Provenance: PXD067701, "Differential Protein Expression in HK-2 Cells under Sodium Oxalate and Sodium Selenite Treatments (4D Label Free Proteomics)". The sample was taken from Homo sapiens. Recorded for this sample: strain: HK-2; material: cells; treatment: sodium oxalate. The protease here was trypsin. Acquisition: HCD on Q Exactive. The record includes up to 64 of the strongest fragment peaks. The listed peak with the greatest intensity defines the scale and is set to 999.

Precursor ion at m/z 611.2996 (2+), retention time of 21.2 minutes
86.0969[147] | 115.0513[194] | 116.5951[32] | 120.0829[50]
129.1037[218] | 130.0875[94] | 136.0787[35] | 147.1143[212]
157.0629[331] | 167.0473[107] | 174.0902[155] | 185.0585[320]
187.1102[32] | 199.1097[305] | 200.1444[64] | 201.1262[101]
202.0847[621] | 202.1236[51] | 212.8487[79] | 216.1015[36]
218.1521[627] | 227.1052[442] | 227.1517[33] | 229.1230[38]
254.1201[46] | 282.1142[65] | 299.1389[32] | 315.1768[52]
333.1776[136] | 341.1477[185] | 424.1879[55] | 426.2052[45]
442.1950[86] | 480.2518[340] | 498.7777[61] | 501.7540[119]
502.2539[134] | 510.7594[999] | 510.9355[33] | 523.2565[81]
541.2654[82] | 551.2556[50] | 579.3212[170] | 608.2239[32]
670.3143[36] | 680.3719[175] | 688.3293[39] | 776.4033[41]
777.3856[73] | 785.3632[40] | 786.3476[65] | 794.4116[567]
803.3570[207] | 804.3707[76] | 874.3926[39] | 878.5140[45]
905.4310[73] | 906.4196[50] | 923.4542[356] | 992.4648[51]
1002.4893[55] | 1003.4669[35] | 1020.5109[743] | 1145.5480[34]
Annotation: 147.11 y1+ +K | 218.15 y2+ +A | 333.18 y3+ +D | 480.25 y4+ +F | 579.32 y5+ +V | 680.37 y6+ +T | 794.41 y7+ +N | 923.45 y8+ +E | 1020.51 y9+ +P | 510.76 y9++ | 202.08 b2+ +SN | 299.14 b3+ +P | 129.10 y1-H2O+ | 130.09 y1-NH3+ | 201.13 y2-NH3+ | 776.40 y7-H2O+ | 777.39 y7-NH3+ | 1002.49 y9-H2O+ | 501.75 y9-H2O++ | 185.06 b2-NH3+ | 282.11 b3-NH3+ | 174.09 a2+ | 199.11 PE-CO internal | 216.10 NT internal | 227.11 PE internal | 341.15 NPE internal | 442.20 PENT internal | 541.27 PENTV internal | 120.08 immonium F | 502.25 y9-H2O++ isotope
Leading candidate: SNPENTVFDAK 0.99
Modified residues: none
Theoretical neutral mass: 1220.5673 Da
Mass error: +14.2 ppm
Share of listed intensity explained: 76%
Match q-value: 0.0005
Protein match: Endoplasmic reticulum chaperone BiP (HSPA5, P11021)
Protein positions: 86-96
Protein's organism: Homo sapiens
Neutral mass: 1220.585 Da